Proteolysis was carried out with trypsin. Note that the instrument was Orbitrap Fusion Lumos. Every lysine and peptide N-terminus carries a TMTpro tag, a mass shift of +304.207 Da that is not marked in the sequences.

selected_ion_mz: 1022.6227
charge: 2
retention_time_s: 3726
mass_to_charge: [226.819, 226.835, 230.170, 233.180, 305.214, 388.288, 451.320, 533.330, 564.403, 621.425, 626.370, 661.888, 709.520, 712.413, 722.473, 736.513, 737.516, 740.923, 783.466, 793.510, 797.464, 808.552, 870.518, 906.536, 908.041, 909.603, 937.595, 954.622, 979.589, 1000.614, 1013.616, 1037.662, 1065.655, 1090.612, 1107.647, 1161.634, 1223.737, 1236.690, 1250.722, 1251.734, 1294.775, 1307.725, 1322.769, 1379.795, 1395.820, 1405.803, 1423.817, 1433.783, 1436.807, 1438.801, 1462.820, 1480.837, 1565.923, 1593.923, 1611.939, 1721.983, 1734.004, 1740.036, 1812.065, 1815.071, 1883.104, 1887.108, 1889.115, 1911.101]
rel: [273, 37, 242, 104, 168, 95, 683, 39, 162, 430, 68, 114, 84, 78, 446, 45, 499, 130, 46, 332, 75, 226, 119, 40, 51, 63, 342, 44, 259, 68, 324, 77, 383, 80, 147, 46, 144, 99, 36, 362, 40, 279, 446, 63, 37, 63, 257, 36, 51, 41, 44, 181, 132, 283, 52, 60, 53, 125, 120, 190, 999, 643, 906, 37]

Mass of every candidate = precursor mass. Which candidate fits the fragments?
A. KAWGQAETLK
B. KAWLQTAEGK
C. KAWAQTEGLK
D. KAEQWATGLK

Best fit: D

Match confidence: near certain, 99%
Labelled peaks: 305.214 tag ion, 451.320 y(1), 564.403 y(2), 621.425 y(3), 626.370 b(5)++, 661.888 b(6)++, 709.520 a(1), 712.413 b(7)++, 722.473 y(4), 737.516 b(1), 740.923 b(8)++, 793.510 y(5), 797.464 b(9)++, 808.552 b(2), 909.603 a(3), 937.595 b(3), 979.589 y(6), 1013.616 precursor-H2O++, 1037.662 a(4), 1065.655 b(4), 1090.612 y(7)-NH3, 1107.647 y(7), 1223.737 a(5), 1236.690 y(8), 1251.734 b(5), 1294.775 a(6), 1307.725 y(9), 1322.769 b(6), 1395.820 a(7), 1405.803 b(7)-H2O, 1423.817 b(7), 1462.820 b(8)-H2O, 1480.837 b(8), 1565.923 a(9), 1593.923 b(9)